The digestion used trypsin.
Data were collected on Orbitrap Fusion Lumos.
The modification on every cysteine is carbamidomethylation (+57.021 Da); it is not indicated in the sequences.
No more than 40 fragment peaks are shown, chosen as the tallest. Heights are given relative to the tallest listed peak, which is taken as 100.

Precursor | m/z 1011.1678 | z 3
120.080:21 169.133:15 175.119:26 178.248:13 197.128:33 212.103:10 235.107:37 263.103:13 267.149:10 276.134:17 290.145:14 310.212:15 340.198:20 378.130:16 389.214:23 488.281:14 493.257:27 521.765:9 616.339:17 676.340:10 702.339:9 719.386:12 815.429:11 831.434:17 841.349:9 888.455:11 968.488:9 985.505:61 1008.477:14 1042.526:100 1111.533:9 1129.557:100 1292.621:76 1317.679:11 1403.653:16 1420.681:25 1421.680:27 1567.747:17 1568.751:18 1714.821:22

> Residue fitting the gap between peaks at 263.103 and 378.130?
The match is aspartate (D): gap 115.027, residue mass 115.027.

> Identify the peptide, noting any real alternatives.
DFDPNKKYPVIFFQYSGPGSQQVVDR
Confidence: very strong, 99%
Could also be: none

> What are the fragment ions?
ion	m/z
immonium F	120.080
int. PV-CO	169.133
y1	175.119
int. PV	197.128
int. PN	212.103
a2	235.107
b2	263.103
int. FQ	276.134
y2	290.145
int. PVI	310.212
int. PNK	340.198
b3	378.130
y3	389.214
y4	488.281
y9++	493.257
y10++	521.765
y5	616.339
y7	831.434
y8	888.455
y9	985.505
b8	1008.477
y10	1042.526
y11	1129.557
y12	1292.621
b11	1317.679
y13-NH3	1403.653
y13	1420.681
y13 iso1	1421.680
y14	1567.747
y14 iso1	1568.751
y15	1714.821